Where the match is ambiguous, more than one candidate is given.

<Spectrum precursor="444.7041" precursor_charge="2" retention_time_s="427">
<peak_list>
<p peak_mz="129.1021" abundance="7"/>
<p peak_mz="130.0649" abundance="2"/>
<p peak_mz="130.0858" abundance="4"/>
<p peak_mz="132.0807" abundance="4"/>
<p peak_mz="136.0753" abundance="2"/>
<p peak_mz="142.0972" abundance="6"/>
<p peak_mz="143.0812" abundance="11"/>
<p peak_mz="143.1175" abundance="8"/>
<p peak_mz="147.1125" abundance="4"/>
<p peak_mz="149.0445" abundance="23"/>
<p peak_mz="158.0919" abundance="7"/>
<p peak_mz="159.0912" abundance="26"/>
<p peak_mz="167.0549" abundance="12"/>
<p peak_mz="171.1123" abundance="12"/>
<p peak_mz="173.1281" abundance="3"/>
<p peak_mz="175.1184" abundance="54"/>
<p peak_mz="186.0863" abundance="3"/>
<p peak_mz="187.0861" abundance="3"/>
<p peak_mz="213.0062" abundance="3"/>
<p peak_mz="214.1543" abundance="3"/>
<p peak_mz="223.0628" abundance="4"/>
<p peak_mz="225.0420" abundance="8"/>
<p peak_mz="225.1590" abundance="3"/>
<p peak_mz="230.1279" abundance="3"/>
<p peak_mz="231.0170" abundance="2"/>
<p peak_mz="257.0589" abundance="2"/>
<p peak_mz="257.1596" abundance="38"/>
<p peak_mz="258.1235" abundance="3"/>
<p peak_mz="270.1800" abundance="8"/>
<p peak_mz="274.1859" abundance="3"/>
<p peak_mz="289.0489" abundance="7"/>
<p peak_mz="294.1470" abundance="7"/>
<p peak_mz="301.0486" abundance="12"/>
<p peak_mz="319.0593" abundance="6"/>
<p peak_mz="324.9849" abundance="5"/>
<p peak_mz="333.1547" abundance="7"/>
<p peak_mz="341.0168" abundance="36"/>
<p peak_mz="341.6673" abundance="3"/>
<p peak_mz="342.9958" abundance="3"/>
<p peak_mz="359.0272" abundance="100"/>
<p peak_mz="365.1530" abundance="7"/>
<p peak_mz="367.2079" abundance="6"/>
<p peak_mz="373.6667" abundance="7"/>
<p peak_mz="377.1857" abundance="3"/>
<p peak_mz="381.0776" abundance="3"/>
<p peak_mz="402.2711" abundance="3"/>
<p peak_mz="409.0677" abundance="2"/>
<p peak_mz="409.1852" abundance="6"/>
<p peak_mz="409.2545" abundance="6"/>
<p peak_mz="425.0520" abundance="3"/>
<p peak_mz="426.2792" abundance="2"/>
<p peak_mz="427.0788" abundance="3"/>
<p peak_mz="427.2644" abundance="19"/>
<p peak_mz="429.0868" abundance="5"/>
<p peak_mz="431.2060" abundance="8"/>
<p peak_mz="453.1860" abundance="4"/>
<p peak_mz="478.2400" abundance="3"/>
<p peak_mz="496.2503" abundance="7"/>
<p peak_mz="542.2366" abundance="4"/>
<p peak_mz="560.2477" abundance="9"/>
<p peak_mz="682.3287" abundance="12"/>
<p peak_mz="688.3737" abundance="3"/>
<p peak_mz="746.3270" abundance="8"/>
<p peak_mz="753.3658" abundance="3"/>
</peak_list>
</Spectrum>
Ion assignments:
- y1-H2O, 129.1021
- y1-NH3, 130.0858
- b2, 143.0812
- y1, 147.1125
- imm W, 159.0912
- y2, 294.1470
- y5-CH4SO++, 341.6673
- y5-NH3++, 365.1530
- y3-CH4SO, 367.2079
- y5++, 373.6667
- y6-CH4SO++, 377.1857
- y6++, 409.1852
- y3, 431.2060
- y4-CH4SO, 496.2503
- y4-H2O, 542.2366
- y4, 560.2477
- y5-CH4SO, 682.3287
- y5, 746.3270
- y6-CH4SO, 753.3658
Possible peptides:
1. AAWEHM(+15.99)K [99%]
Formula: C39H57N11O11S | Error: -2.6 ppm | Bond coverage: 6 of 6 | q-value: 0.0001 | From protein: Peroxisomal multifunctional enzyme type 2 (HSD17B4, P51659) | Position in protein: 133-139 | Taxon: Homo sapiens | Neutral mass: 887.394 Da | Order not shown by the fragments: none

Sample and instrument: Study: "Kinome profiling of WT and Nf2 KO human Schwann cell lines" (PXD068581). The sample was taken from Homo sapiens. Sample details: strain: hTERT ipn02.3 2lambda Schwann cell line; material: cultured Schwann cells; genotype: NF2 knockout; clone: NF2 knockout clone 3; medium: DMEM with 10% fetal bovine serum; extract: multiplexed kinase inhibitor bead (MIB) enrichment. The peptides come from proteins digested with trypsin. Instrument used: Q Exactive HF. Fragmentation used: HCD.